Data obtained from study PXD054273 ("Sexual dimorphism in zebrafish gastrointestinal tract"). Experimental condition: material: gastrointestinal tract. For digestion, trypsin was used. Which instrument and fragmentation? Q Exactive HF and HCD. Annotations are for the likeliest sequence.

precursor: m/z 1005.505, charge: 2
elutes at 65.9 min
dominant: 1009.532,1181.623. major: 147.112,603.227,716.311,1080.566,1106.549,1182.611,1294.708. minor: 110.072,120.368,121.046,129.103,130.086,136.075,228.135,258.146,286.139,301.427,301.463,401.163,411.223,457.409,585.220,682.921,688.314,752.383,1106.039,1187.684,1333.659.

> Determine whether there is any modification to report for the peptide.
No, nothing to report.

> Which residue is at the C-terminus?
Lysine, written K.

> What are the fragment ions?
y1 147.11
y3 411.22
y6 752.38
y9 1009.53
y10 1080.57
y11 1181.62
y12 1294.71
b3 286.14
b4 401.16
b6 603.23
b7 716.31
y1-18 129.10
y1-17 130.09
b6-18 585.22
a3 258.15
a7 688.31
int. QV 228.14
imm. Y 136.08

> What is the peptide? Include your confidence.
DGIDSDIITAGTVNQVTYK
How sure: secure

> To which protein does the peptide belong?
protein-tyrosine-phosphatase (ptprh, A0A8M6YYB8), residues 57 to 75.

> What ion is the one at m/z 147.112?
m/z 147.112 = y1; the last residue (K), charge 1+.

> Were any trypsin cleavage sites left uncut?
No missed cleavages.